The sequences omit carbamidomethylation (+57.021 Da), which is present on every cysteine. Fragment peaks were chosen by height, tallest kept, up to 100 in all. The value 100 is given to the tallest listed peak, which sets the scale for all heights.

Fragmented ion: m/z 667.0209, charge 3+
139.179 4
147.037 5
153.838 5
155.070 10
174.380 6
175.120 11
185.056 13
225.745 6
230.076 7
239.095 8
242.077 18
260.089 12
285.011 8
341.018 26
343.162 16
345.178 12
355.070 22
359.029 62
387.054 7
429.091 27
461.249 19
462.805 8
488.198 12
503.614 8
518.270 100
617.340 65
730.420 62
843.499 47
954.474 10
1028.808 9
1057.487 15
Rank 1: DAGIDVGSINDVILVGGQTR
How sure: high, 90%
Modified residues: none | Molecular formula: C84H143N25O31 | Theoretical neutral mass: 1998.0382 Da | Precursor error: +1.3 ppm | Share of listed intensity explained: 53% | Bond coverage: 7 of 19 | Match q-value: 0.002 | Order not shown by the fragments: D1-D11, G17-T19
Fragment ions: 175.12 y1, 230.08 ND internal, 343.16 IND internal, 461.25 y4, 518.27 y5, 617.34 y6, 730.42 y7, 843.50 y8, 1057.49 b11

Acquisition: The protease here was trypsin. Spectra were recorded on Q Exactive using HCD fragmentation.